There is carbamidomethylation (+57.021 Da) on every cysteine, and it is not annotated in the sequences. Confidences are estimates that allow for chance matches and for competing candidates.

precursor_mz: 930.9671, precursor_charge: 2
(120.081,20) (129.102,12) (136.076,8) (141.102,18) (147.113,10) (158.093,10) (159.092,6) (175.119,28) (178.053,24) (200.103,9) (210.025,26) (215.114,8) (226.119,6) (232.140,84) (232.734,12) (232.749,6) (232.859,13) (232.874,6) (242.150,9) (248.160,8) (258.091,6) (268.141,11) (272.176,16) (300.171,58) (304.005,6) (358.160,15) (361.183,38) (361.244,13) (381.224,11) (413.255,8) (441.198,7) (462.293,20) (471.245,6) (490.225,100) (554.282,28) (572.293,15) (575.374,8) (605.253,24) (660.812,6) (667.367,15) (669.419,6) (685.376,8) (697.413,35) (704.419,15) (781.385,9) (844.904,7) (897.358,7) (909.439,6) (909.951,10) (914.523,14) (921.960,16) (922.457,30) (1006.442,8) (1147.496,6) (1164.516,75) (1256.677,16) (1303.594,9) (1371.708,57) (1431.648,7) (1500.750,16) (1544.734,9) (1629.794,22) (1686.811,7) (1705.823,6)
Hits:
* LWIQRPGIYEDEEGR | 0.99
Mods: none; Elemental formula: C83H125N23O26; Matched intensity: 64%; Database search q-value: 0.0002; From protein: T-cell leukemia/lymphoma protein 1B (TCL1B, O95988); Organism: Homo sapiens; Precursor neutral mass: 1859.920 Da; Order taken from the database: L1-W2, P6-I8, Y9-E10
Ion assignments: y1 +R at 175.119, y2 +G at 232.140, y3 +E at 361.183, y4 +E at 490.225, y5 +D at 605.253, y7 +YE at 897.358, y10 +PGI at 1164.516, y11++ +R at 660.812, y13++ +IQ at 781.385, b2 +LW at 300.171, b3 +I at 413.255, b5 +QR at 697.413, b10 at 1256.677, b11 +D at 1371.708, b12 +E at 1500.750, b13 +E at 1629.794, b14 +G at 1686.811, y1-NH3 at 158.093, y2-NH3 at 215.114, y10-NH3 at 1147.496, y11-NH3 at 1303.594, y12-NH3 at 1431.648, y13-NH3 at 1544.734, a2 at 272.176, a5 at 669.419, prec-H2O++ at 921.960, prec-NH3++ at 922.457, internal-IQ at 242.150, Imm-Y at 136.076, Imm-W at 159.092

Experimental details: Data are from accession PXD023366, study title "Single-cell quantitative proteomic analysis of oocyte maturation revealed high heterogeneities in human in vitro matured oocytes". Species sampled: Homo sapiens. Single-cell label-free proteomics compared human oocytes at the germinal vesicle (immature) stage with metaphase II oocytes matured in vitro or in vivo, to describe protein changes during maturation and heterogeneity of in vitro matured oocytes. Several oocytes were often taken from the same donor. Conditions of this sample: material: oocyte (single cell); time: metaphase II; treatment: in vitro maturation. The digestion used trypsin. Setup: Q Exactive HF, HCD.